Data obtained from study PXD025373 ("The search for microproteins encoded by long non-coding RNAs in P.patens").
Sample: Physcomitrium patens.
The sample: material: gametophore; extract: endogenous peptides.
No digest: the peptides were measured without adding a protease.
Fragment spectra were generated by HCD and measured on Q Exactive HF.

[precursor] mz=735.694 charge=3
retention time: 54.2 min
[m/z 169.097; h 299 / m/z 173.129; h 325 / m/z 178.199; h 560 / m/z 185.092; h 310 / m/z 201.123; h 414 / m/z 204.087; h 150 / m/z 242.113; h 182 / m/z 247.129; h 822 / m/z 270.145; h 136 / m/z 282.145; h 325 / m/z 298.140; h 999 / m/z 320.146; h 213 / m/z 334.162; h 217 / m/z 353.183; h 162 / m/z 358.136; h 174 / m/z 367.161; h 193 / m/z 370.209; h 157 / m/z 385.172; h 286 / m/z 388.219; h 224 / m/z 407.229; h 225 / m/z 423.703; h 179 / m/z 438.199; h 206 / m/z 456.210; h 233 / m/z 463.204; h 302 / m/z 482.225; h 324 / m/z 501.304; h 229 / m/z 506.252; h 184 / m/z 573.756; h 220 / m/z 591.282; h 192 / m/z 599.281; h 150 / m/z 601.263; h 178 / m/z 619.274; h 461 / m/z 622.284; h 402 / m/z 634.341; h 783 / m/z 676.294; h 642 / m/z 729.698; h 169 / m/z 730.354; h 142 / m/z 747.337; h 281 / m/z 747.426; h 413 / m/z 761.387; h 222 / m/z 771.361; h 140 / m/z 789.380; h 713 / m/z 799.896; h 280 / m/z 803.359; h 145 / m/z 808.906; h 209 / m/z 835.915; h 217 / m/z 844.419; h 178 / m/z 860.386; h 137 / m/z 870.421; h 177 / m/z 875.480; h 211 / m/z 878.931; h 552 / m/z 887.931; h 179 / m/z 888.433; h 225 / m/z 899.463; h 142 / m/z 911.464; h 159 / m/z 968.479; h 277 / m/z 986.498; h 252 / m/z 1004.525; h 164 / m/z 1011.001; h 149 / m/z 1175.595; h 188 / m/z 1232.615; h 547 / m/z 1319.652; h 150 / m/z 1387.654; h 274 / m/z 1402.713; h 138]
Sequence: [Acetyl]-AAPAESAYGLGGNEQLKTASID - very strong, 99%
PTMs: acetylation on the N-terminus | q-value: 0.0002 | Measured neutral mass: 2204.060 Da | Order not fixed by the main ion series: A1-A2, S6-Y8, G12-N13, T18-A19, I21-D22
Identified fragments:
mz,ion
185.092,b2
247.129,y2
282.145,b3
298.140,int. PAE
334.162,y3
353.183,b4
358.136,int. GGNE
385.172,int. PAES
388.219,int. KTAS
456.210,int. PAESA
482.225,b5
506.252,y5
619.274,int. PAESAY
622.284,b7-H2O
634.341,y6
729.698,parent-H2O+++
747.426,y7
803.359,b8
860.386,b9
875.480,y8
1004.525,y9
1011.001,y20++
1175.595,y11
1232.615,y12
1402.713,y14